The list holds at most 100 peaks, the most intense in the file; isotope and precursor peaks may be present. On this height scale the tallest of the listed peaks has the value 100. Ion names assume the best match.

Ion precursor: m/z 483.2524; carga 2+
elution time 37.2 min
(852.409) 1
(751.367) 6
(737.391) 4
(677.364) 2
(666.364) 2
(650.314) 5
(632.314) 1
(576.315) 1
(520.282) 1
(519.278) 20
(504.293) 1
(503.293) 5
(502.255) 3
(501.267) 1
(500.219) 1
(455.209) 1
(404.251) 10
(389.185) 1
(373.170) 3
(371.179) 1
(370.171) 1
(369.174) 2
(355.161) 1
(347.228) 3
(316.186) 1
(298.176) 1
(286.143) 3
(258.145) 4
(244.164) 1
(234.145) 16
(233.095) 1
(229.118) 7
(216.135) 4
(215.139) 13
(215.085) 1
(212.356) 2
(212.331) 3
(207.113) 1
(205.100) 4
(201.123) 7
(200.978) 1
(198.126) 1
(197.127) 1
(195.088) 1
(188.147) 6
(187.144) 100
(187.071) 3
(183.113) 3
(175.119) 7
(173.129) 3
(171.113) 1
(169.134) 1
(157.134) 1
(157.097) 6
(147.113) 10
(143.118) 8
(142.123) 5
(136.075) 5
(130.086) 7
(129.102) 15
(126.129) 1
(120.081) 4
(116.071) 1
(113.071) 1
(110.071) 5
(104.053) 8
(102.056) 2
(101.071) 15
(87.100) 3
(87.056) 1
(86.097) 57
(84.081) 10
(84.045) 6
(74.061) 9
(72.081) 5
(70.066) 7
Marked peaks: a2 187.144 | imm L/I 86.097 | y5 519.278 | y2 234.145 | y1-H2O 129.102 | b2 215.139 | y1 147.113 | y4 404.251 | imm K-NH3 84.081 | a1 74.061 | int. GL-CO 143.118 | imm M 104.053 | y1-NH3 130.086 | int. LS 201.123 | a2 13C 188.147 | y7 751.367 | y6 650.314 | int. TM-CO 205.100 | y2-H2O 216.135 | int. GLS 258.145 | y3 347.228 | int. LS-H2O 183.113 | int. N[Deamidated]GLS 373.170 | y5-NH3 502.255 | imm L/I 13C 87.100 | int. LS-CO 173.129 | y5-H2O 501.267 | int. GL 171.113 | y5 13C 520.282 | b3-H2O 298.176 | int. TM-H2O 215.085 | b3 316.186 | int. TM 233.095 | b2-H2O 197.127 | y6-H2O 632.314
Shortlist: {"TLTMN[Deamidated]GLSK": "secure"}
Modifications: deamidation on N5
Matched intensity: 74%
Bond coverage: 7 of 8

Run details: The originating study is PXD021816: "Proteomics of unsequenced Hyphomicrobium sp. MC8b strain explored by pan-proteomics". In terms of species, the sample is from Hyphomicrobium sp. MC8b. Sample conditions: strain: MC8b; material: cells; medium: mineral minimal medium; time: exponential phase; genome: PRJEB40967. For digestion, trypsin was used. The mass spectrometer used for acquisition was Q Exactive HF.